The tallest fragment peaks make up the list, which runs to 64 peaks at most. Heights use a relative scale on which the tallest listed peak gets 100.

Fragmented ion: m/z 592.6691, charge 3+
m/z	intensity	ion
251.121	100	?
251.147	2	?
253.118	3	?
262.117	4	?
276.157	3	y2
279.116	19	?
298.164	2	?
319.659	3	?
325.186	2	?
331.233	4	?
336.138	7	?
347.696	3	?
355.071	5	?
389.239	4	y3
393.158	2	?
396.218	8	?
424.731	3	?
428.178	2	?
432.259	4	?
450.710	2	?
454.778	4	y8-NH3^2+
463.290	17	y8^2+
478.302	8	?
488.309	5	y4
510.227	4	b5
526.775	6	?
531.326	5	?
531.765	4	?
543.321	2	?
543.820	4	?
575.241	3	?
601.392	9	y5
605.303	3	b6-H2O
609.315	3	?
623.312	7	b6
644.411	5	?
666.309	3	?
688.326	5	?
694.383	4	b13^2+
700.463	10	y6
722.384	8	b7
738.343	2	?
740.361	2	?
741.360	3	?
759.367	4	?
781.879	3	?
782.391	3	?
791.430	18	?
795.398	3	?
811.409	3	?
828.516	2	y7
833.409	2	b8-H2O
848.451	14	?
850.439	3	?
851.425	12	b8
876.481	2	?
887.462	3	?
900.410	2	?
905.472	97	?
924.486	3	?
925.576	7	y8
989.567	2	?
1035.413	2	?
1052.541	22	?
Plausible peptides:
- LDGHSIVEPQVIVLEK (very high, 99%)
PTMs: none; Theoretical neutral mass: 1774.9829 Da; Error: +1.4 ppm; Explained intensity: 19%; Bond coverage: 10 of 15; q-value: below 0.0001; Protein: Calcineurin-like phosphoesterase domain-containing protein (MXAN_4186, Q1D4R2); Taxon: Myxococcus xanthus
Probable co-eluting peptide: MFGGPTDFLAK/2 at m/z 592.29, with 279.116 = b2, 331.233 = y3, 336.138 = b3, 393.158 = b4, 478.302 = y4, 791.430 = y7, 848.451 = y8, 905.472 = y9, 1052.541 = y10

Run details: Organism of origin: Myxococcus xanthus. Sample conditions: material: cells; treatment: biotin 100 µM and cephalexin 35 µg/ml; time: 4 h; medium: 1% CTT liquid medium; extract: streptavidin enrichment of biotinylated proteins, on-bead tryptic digest. The digestion used trypsin. Note that the data were acquired on Orbitrap Exploris 480 with HCD fragmentation.